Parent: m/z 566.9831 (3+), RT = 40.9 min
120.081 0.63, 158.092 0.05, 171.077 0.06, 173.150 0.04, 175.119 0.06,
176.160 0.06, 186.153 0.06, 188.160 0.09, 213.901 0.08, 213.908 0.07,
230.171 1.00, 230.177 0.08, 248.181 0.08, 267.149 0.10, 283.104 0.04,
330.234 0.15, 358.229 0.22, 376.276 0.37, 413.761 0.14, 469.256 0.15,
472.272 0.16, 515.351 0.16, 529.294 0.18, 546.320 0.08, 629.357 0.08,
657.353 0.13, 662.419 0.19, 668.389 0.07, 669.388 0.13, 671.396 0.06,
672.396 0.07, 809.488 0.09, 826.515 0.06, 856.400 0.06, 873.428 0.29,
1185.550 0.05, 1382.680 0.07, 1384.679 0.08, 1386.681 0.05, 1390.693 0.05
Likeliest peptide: (tmt)-QNGQTDFFRK(tmt)
Chance of being right: 99%
Modifications: a TMT 6/10/11-plex tag on the N-terminus and a TMT 6/10/11-plex tag on K10 | Precursor error: +1.2 ppm | Share of listed intensity explained: 69% | Backbone bonds with an ion: 6 of 9 | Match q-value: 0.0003 | From protein: Tenascin-R (Tnr, Q8BYI9) | Residues: 1184-1193 | Order not fixed by the main ion series: T5-D6, F7-R9
Peaks accounted for: 376.276 (y1), 826.515 (y4), 413.761 (y4^2+), 358.229 (b1), 472.272 (b2), 529.294 (b3), 657.353 (b4), 873.428 (b6), 515.351 (y2-NH3), 662.419 (y3-NH3), 809.488 (y4-NH3), 856.400 (b6-NH3), 330.234 (a1), 629.357 (a4), 120.081 (imm. F), 230.171 (cleaved tag)

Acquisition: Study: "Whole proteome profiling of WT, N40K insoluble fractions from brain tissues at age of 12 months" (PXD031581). The sample is from Mus musculus. For digestion, trypsin was used. Fragmentation was carried out by HCD, with Q Exactive HF as the instrument.